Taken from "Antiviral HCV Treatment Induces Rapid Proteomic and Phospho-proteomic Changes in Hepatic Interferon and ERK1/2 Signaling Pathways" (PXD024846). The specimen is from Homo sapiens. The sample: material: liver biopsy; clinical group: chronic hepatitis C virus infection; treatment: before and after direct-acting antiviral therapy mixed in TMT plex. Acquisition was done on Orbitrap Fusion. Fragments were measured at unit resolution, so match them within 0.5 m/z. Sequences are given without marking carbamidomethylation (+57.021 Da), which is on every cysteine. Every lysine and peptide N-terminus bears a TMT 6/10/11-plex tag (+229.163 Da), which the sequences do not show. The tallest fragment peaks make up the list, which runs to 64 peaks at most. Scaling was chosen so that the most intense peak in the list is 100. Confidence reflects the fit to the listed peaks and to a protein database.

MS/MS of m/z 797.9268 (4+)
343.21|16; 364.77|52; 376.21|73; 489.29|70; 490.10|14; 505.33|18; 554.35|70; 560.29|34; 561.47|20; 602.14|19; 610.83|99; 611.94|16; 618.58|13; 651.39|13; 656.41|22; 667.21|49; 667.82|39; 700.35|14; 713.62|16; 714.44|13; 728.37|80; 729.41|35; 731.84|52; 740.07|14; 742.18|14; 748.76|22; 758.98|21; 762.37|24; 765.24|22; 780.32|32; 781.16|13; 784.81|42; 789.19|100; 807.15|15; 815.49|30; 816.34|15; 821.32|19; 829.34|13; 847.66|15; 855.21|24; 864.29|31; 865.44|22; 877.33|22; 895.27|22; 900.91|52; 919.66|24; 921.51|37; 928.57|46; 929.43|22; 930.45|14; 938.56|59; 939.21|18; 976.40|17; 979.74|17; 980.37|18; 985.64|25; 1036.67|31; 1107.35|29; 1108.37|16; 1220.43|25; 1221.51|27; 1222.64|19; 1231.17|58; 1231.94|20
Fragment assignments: 376.21 y1 +K, 489.29 y2 +L, 560.29 y3 +A, 728.37 y5 +PA, 364.77 y5^2, 815.49 y6 +S, 929.43 y7 +N, 807.15 y14^2, 928.57 y16^2 +EN, 343.21 b1 +L, 864.29 b5, 1107.35 b7 +NE, 1220.43 b8 +L, 980.37 b15^2, 1036.67 b16^2 +L, 1231.17 b20^2, 921.51 b14-H2O^2, 490.10 y2 M+1, 729.41 y5 M+1, 816.34 y6 M+1, 865.44 b5 M+1, 1108.37 b7 M+1
Peptide candidates:
1. LPS[+79.9663]QENELLENPSVVLSTNSPAALK	99%
Modified residues: phosphorylation on S3
Formula: C131[13C]8H233N32[15N]2O48P
Error: -0.1 ppm
Intensity explained: 39%
Bond coverage: 14 of 24
Taxon: Homo sapiens
Order not fixed by the main ion series: P2-E5, N6-E7, E10-N11, P12-V15, S17-T18, P21-A22